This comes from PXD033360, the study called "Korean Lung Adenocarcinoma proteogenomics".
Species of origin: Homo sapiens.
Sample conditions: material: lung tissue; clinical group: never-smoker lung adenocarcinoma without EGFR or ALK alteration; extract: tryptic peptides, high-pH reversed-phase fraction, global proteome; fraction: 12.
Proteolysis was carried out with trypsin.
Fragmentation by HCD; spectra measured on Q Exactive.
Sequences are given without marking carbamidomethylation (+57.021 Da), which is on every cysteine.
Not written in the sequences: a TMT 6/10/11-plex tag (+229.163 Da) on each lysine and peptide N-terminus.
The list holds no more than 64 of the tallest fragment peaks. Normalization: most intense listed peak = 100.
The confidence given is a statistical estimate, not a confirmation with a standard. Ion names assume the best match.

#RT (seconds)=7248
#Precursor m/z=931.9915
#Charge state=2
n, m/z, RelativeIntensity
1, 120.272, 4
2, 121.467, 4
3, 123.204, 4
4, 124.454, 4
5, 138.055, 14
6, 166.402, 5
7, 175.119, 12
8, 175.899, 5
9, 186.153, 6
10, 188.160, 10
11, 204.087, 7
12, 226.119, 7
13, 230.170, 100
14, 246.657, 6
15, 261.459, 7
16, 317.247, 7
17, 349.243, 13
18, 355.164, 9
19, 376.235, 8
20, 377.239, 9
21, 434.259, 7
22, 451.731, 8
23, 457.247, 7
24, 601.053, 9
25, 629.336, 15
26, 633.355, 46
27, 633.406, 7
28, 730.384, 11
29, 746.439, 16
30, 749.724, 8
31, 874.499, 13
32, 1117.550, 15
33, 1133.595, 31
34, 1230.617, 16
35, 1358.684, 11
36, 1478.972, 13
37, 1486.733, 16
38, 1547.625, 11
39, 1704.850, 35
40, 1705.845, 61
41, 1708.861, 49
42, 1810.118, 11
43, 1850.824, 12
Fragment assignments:
- y1 +R, 175.119
- y6, 629.336
- y7 +T, 730.384
- y10 +QCV, 1117.550
- y11 +L, 1230.617
- y12 +Q, 1358.684
- y14 +GA, 1486.733
- b1 +F, 377.239
- b2 +G, 434.259
- b4 +AQ, 633.355
- b5 +L, 746.439
- b6 +Q, 874.499
- b8 +CV, 1133.595
- y4-H2O, 457.247
- a1, 349.243
- intact tag, 230.170
Proposed sequence: FGAQLQCVTGPQATR [0.99]
Mods: only the fixed ones | Theoretical neutral mass: 1861.9672 Da | Error: +0.7 ppm | Matched intensity: 51% | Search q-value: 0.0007 | Source protein: Plexin-B2 (PLXNB2, O15031) | Precursor neutral mass: 1861.968 Da